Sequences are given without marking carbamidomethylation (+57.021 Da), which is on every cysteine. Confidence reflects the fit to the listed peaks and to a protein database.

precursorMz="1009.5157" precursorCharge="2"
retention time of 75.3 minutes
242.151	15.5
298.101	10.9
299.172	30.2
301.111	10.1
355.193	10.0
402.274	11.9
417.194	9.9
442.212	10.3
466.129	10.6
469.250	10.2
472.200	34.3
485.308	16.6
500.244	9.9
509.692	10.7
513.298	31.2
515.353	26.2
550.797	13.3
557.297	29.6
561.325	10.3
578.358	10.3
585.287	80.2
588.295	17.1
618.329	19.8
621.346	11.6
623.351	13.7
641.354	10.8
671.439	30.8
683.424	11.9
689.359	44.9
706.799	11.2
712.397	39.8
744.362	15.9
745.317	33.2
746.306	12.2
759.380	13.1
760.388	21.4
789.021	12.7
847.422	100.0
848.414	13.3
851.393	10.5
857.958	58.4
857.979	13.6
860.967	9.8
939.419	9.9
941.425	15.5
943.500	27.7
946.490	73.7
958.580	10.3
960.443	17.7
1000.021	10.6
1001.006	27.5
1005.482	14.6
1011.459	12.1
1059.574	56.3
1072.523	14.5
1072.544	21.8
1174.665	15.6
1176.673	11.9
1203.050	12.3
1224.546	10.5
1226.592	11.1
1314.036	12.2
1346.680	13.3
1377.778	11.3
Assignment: TSDPALCTLIVSAAADSAVR
Chance of being right: 99%
Other candidates: n/a
Mass error: +0.9 ppm
Share of listed intensity explained: 45%
Bond coverage: 10 of 19
Source protein: Elongator complex protein 2 (ELP2, Q6IA86)
Position in protein: 121-140
Protein's organism: Homo sapiens
Measured neutral mass: 2017.017 Da
Order taken from the database: T1-D3, P4-A5, T8-L9, A15-R20
Peak assignments:
- y6, 618.329
- y7, 689.359
- y8, 760.388
- y9, 847.422
- y10, 946.490
- y11, 1059.574
- y17^2, 857.958
- b5, 472.200
- b6, 585.287
- b7, 745.317
- b10, 1072.544
- b9-H2O, 941.425
- precursor-NH3^2, 1001.006
- internal PALC, 442.212
Probable co-eluting peptide: AVQLTQAMDTSTVGVLLAAK [z=2] - b3 299.172, b5 513.298, y5 515.353, b6 641.354, y7 671.439, b7 712.397, y12 1174.665

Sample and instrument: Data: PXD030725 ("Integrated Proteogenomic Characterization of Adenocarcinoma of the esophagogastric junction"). The sample comes from Homo sapiens. Experimental condition: material: esophagogastric junction tissue. The peptides come from proteins digested with trypsin. Run on autoflex.